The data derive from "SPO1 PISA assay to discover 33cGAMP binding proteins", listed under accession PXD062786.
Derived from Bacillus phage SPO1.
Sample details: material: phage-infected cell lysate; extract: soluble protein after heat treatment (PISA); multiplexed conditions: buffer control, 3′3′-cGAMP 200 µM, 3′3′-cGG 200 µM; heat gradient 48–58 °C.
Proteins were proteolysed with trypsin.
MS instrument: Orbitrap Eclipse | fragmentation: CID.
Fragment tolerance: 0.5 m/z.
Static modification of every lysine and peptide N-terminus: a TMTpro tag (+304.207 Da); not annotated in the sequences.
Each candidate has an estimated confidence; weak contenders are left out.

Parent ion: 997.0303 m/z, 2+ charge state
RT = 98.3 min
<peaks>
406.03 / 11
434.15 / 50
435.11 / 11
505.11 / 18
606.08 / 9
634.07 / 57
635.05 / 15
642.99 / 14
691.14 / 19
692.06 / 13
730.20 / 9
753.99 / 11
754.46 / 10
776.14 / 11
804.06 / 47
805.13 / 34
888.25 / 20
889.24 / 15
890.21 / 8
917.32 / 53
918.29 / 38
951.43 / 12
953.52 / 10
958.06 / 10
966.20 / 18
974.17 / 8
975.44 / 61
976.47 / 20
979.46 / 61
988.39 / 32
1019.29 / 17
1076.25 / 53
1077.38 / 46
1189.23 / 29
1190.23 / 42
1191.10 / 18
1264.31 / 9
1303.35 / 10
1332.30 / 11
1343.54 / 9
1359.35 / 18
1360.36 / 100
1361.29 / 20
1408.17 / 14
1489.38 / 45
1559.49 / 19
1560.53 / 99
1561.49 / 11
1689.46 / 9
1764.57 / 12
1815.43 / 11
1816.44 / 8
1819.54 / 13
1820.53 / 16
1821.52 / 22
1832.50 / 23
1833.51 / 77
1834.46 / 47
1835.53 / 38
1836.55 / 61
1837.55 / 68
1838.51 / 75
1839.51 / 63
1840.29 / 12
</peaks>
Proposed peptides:
1) EAEGLLTSGTSGPSINR (0.99)
Monoisotopic mass: 1992.0448 Da; Mass error: +0.6 ppm; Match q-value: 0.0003; Neutral mass: 1992.046 Da; Stretches of unproven order: G9-T10, G12-R17
Fragment assignments: {"406.03": "a1", "434.15": "b1", "435.11": "b1 13C", "505.11": "b2", "606.08": "a3", "634.07": "b3", "635.05": "b3 13C", "642.99": "y6", "691.14": "b4", "730.20": "y7", "776.14": "a5", "804.06": "b5", "888.25": "y9", "917.32": "b6", "918.29": "b6 13C", "975.44": "y10", "976.47": "y10 13C", "1076.25": "y11", "1189.23": "y12", "1359.35": "y14", "1559.49": "y16"}